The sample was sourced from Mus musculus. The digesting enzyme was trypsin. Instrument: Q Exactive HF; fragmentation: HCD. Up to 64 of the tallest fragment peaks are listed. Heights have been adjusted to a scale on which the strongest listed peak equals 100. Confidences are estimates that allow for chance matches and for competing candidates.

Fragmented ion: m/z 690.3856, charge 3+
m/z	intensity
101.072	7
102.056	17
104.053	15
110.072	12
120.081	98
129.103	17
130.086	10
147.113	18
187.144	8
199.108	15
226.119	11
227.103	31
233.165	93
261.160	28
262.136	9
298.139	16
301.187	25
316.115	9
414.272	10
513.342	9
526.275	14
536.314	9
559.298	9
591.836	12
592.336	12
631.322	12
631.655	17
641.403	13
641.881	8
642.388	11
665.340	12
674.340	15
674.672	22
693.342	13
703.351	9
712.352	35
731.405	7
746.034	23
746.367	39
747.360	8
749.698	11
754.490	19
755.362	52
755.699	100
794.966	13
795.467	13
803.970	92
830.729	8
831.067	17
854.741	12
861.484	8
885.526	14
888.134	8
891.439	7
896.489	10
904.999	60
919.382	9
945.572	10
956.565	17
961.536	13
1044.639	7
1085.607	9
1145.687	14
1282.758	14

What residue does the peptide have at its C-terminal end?
Lysine (K).

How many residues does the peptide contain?
18 amino acid residues.

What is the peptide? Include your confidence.
FLSDPQVHTVLVERSTLK
Confidence in the match: near certain, 99%

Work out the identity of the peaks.
101.072 (Imm-Q); 102.056 (Imm-E); 110.072 (Imm-H); 120.081 (Imm-F); 129.103 (y1-H2O); 130.086 (y1-NH3); 147.113 (y1); 226.119 (internal PQ); 233.165 (a2); 261.160 (b2); 641.881 (y11++); 642.388 (y11++ isotope); 794.966 (y14-H2O++); 795.467 (y14-NH3++); 803.970 (y14++); 861.484 (y15++); 904.999 (y16++); 945.572 (y8); 961.536 (y17++); 1044.639 (y9); 1145.687 (y10); 1282.758 (y11)

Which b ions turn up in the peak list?
b2.

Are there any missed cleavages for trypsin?
Yes: after R14 (1 in all).

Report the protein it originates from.
Cytoplasmic dynein 1 heavy chain 1 (Dync1h1, Q9JHU4), residues 66 to 83; number of other genes with the same peptide: 1.